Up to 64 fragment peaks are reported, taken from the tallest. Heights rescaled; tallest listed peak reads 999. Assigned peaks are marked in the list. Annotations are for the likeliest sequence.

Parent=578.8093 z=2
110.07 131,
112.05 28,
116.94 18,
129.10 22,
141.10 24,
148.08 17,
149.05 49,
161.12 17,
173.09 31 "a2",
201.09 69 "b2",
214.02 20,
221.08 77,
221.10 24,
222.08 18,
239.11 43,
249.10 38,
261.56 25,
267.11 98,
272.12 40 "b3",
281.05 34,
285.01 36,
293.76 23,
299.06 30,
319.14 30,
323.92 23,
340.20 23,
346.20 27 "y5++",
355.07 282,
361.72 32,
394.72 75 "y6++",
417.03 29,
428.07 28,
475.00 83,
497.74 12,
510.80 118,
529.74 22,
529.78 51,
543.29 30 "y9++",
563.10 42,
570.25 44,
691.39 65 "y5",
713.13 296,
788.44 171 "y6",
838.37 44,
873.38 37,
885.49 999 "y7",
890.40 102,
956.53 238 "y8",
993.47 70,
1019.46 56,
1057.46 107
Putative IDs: {"AEAPPPQKRY": "99%"}
PTMs: none
Chemical formula: C52H81N15O15
Explained intensity: 43%
Bonds covered: 5 of 9
Taxon: Homo sapiens
Precursor neutral mass: 1155.604 Da
Order not fixed by the main ion series: P6-Y10

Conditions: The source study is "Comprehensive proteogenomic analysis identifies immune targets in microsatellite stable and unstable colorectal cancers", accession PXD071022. The biological material was derived from Homo sapiens. Sample details: material: primary tumor tissue (sigmoid colon); clinical group: colon adenocarcinoma; extract: HLA class I peptides (W6/32 immunoprecipitation). No digest: the peptides were measured without adding a protease. For these measurements the instrument was Orbitrap Ascend.